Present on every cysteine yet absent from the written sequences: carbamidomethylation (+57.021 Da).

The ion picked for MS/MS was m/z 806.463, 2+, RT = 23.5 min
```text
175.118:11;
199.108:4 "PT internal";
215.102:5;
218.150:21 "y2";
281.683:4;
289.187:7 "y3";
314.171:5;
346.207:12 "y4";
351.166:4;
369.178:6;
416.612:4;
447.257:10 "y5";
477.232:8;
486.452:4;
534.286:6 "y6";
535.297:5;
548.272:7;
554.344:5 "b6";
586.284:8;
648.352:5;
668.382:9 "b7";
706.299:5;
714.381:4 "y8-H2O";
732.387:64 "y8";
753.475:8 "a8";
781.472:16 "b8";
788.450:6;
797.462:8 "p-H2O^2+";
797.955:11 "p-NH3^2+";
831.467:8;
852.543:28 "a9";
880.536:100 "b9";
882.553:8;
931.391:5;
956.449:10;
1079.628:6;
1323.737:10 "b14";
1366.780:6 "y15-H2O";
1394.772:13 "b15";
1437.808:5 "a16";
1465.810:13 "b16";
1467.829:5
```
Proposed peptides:
1. ARAAALNIVPTSTGAAK, near certain, 99%
Modified residues: none
Formula: C69H122N22O22
Theoretical neutral mass: 1610.9104 Da
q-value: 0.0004
Neutral mass: 1610.911 Da

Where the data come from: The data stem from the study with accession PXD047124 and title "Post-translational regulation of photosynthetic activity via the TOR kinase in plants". The sample analysed here came from Nicotiana benthamiana. Recorded for this sample: material: leaf; treatment: AZD-8055 (TOR inhibitor); dose: 10 µM. Digestion: trypsin. MS/MS on Q Exactive, fragmentation by HCD.